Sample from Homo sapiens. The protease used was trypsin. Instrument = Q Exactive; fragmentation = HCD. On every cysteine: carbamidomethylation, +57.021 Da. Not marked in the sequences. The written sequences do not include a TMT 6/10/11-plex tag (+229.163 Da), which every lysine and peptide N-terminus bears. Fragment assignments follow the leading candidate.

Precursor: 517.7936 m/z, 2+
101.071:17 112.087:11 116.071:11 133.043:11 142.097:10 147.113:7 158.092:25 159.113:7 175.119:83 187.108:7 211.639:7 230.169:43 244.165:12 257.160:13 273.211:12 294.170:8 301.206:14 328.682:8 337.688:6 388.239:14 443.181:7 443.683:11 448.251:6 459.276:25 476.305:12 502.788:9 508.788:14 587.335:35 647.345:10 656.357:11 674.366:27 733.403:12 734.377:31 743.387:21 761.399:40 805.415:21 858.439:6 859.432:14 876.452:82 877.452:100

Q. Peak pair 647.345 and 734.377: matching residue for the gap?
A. The step is 87.032; serine (S) has residue mass 87.032 and matches it.

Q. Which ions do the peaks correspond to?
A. 175.12 = y1+ +R | 448.25 = y4+ +SSV | 647.35 = y6+ +AQ | 734.38 = y7+ +S | 301.21 = b1+ +A | 388.24 = b2+ +S | 459.28 = b3+ +A | 587.34 = b4+ +Q | 674.37 = b5+ +S | 761.40 = b6+ +S | 158.09 = y1-NH3+ | 257.16 = y2-NH3+ | 656.36 = b5-H2O+ | 743.39 = b6-H2O+ | 273.21 = a1+ | 733.40 = a6+ | 508.79 = p-H2O++ | 159.11 = internal SV-CO | 187.11 = internal SV | 101.07 = imm. Q | 112.09 = imm. R-NH3 | 230.17 = whole tag

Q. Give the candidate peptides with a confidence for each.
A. ASAQSSVR
Probability correct: 0.99

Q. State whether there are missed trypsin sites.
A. None present.

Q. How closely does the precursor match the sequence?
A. The mass error is +0.7 ppm, as the calculated m/z is 517.7932.

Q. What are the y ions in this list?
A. y1, y4, y6 and y7.

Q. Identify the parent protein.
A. Arf-GAP with coiled-coil, ANK repeat and PH domain-containing protein 2 (ACAP2, Q15057), residues 552 to 559.